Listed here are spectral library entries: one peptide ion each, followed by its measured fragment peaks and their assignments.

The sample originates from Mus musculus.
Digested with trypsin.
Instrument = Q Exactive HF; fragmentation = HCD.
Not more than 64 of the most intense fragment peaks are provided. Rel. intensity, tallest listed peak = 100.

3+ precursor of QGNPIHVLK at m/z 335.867
[120.081, 100], [147.113, 79] y1, [129.102, 71] y1-H2O, [130.086, 55] y1-NH3, [635.279, 47],
[501.204, 41], [260.197, 40] y2, [446.219, 32], [110.072, 31] Imm-H, [618.358, 22],
[496.325, 20] y4, [353.734, 20] y6^2, [447.737, 20], [747.402, 18], [488.209, 17],
[359.168, 15], [388.706, 14], [282.120, 14] b3-H2O, [237.135, 14], [183.149, 13],
[745.326, 13], [283.103, 13] b3-NH3, [233.165, 12], [169.061, 11] b2-NH3, [262.821, 11],
[249.123, 10], [255.108, 10], [185.165, 9], [209.139, 9], [717.327, 9],
[331.191, 8], [136.076, 8], [315.162, 8] b6-H2O^2, [374.203, 8], [630.301, 8] b6-NH3,
[350.219, 8] internal IHV, [563.294, 8], [470.202, 8], [706.461, 7] y6, [365.198, 7],
[248.666, 7] y4^2, [238.082, 7], [101.071, 7] a1, [232.635, 7], [609.407, 7] y5,
[386.180, 7], [359.266, 7] y3, [272.136, 7] a3, [277.117, 6], [172.071, 6],
[294.183, 6], [115.087, 6], [379.171, 6] b4-H2O, [587.260, 6], [332.209, 6],
[729.388, 6], [447.272, 6] internal PIHV, [141.066, 5], [387.165, 5], [127.050, 5],
[601.308, 5], [748.365, 5], [102.055, 5], [348.202, 5] internal PIH
Assignment confidence: very high

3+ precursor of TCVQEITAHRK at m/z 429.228
[359.028, 100], [129.102, 15] y1-H2O, [167.056, 15], [173.129, 15], [147.113, 14] y1,
[341.018, 13], [483.265, 13] y8-NH3^2, [177.069, 12] a2, [657.354, 12], [110.071, 11] Imm-H,
[612.359, 11] y5, [149.045, 10], [130.086, 9] y1-NH3, [854.480, 8] y7, [136.076, 8],
[424.986, 7], [205.065, 7] b2, [541.314, 7] y9^2, [482.771, 6] y8-H2O^2, [101.071, 5] Imm-Q,
[425.239, 5], [418.739, 4] y7-H2O^2, [201.124, 4], [397.471, 4], [528.964, 4],
[260.197, 4], [345.213, 4], [517.615, 4], [491.780, 3] y8^2, [102.055, 3] Imm-E,
[420.486, 3], [592.818, 3] y10^2, [511.313, 3] y4, [294.671, 3], [523.954, 2],
[424.742, 2], [420.238, 2], [725.446, 2] y6, [343.000, 2], [522.956, 2],
[424.493, 2], [586.782, 2], [306.683, 2] y5^2, [120.081, 2], [317.219, 2],
[258.111, 2], [117.103, 2], [517.283, 2], [215.139, 2], [440.276, 2] y3,
[225.043, 2], [357.178, 2] internal VQE, [588.334, 2], [480.264, 2], [228.134, 2],
[175.091, 2], [301.922, 1], [372.225, 1], [572.317, 1], [474.265, 1],
[605.760, 1], [508.953, 1], [474.753, 1], [115.088, 1]
Assignment confidence: very high

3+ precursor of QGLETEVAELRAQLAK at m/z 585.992
[579.989, 100] p-H2O^3, [664.881, 72] y12^2, [729.402, 39] y13^2, [614.358, 39] y11^2, [147.113, 37] y1,
[549.836, 34] y10^2, [720.397, 33] y13-H2O^2, [102.055, 29] Imm-E, [129.102, 28] y1-H2O, [500.302, 27] y9^2,
[999.594, 27] y9, [704.365, 26] b13-H2O^2, [218.150, 23] y2, [130.086, 22] y1-NH3, [760.909, 21] b14-H2O^2,
[400.261, 20] y7^2, [796.423, 18] b15-H2O^2, [282.144, 18] b3-NH3, [254.150, 18], [231.097, 16] internal ET,
[101.071, 15] a1, [814.455, 14] y15^2, [186.088, 12] b2, [785.946, 12] y14^2, [168.077, 12] b2-H2O,
[120.081, 11], [928.559, 11] y8, [243.134, 10] internal LE, [605.347, 10] y11-H2O^2, [1098.662, 10] y10,
[299.172, 9] b3, [640.288, 9] b6-H2O, [187.144, 9], [799.521, 9] y7, [746.911, 8],
[464.783, 8] y8^2, [782.462, 7], [169.061, 7] b2-NH3, [574.316, 7], [173.130, 7],
[143.118, 7] internal GL-CO, [805.442, 7], [213.088, 7] internal ET-H2O, [342.131, 7], [494.227, 6],
[711.398, 6], [215.140, 6] internal LE-CO, [853.496, 6], [411.191, 6] b4-NH3, [171.113, 6] internal GL,
[410.205, 6] b4-H2O, [201.124, 6] y2-NH3, [331.235, 6] y3, [1182.642, 6], [203.103, 6] internal ET-CO,
[970.502, 5], [512.237, 5] b5-NH3, [939.440, 5] b9-H2O, [739.366, 5] b7-H2O, [200.140, 5] y2-H2O,
[686.433, 5] y6, [158.093, 5] a2, [136.076, 5], [1111.606, 4]
Assignment confidence: very high

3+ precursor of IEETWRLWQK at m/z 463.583
[120.081, 100], [701.432, 90], [129.102, 60] y1-H2O, [227.103, 58], [830.474, 56],
[147.113, 56] y1, [130.086, 46] y1-NH3, [199.108, 43], [638.329, 42] y9^2, [110.072, 42],
[136.076, 37], [573.807, 33] y8^2, [215.139, 31] a2, [588.350, 31], [102.055, 27] Imm-E,
[490.243, 23], [681.356, 21], [159.091, 20] Imm-W, [360.029, 20], [173.129, 20],
[1001.483, 20], [185.165, 19], [629.323, 19] y9-H2O^2, [258.145, 18] y2-NH3, [454.271, 18],
[101.071, 18] Imm-Q, [262.139, 15], [828.425, 15], [130.065, 15], [217.135, 14],
[243.134, 14] b2, [340.187, 13], [579.305, 13], [430.091, 13], [489.279, 13],
[400.218, 12], [1000.508, 12], [509.286, 12] y7^2, [288.168, 12], [603.327, 11],
[1017.563, 11] y7, [619.296, 11], [565.299, 10], [240.134, 10], [275.171, 9] y2,
[244.165, 9], [872.448, 9], [1129.550, 9], [432.238, 9], [134.993, 9],
[201.123, 9], [916.510, 9] y6, [157.134, 9], [231.097, 8], [454.765, 8],
[431.089, 8], [143.118, 8], [257.161, 8] y2-H2O, [156.077, 8], [812.463, 8],
[667.386, 8], [844.449, 8], [601.288, 8], [1018.551, 8]
Assignment confidence: very high

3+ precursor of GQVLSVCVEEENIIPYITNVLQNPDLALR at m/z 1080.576
[1039.592, 100] y9, [684.405, 84] y6, [798.449, 75] y7, [926.507, 69] y8, [186.087, 62] b2,
[285.156, 62] b3, [261.123, 57] internal PY, [1726.958, 48] y15, [688.367, 47] internal PYITNV, [1353.752, 38] y12,
[472.325, 33] y4, [175.119, 30] y1, [233.128, 30] internal PY-CO, [374.207, 29] internal IPY, [864.481, 26] y15^2 13C,
[1252.706, 25] y11, [359.240, 23] y3, [817.338, 22], [453.245, 21] internal LQNP, [1138.663, 19] y10,
[863.980, 19] y15^2, [1400.675, 18] b13, [288.203, 17] y2, [398.241, 17] b4, [801.460, 16],
[589.298, 16] internal PYITN, [457.243, 16], [475.256, 15] internal PYIT, [436.219, 14], [216.098, 14] internal TN,
[566.331, 13] b6-H2O, [1003.430, 13], [584.341, 12] b6, [1287.595, 12] b12, [315.166, 12] internal TNV,
[909.485, 11] y8-NH3, [671.348, 11], [354.178, 11], [855.474, 10] y15-NH3^2, [929.512, 10],
[768.410, 9] b8-H2O, [485.273, 9] b5, [704.256, 9], [1709.945, 9], [1710.922, 9],
[1116.527, 9], [572.280, 9], [571.288, 8], [615.262, 8], [1513.764, 8] b14,
[655.325, 8], [1466.841, 8] y13, [1043.560, 8], [228.134, 8] internal QV, [670.350, 8],
[660.373, 8], [169.061, 8] b2-NH3, [346.213, 8], [1383.656, 8] b13-NH3, [136.076, 8] Imm-Y,
[428.251, 7] internal QVLS, [930.417, 7], [985.431, 7], [1044.530, 7]
Assignment confidence: very high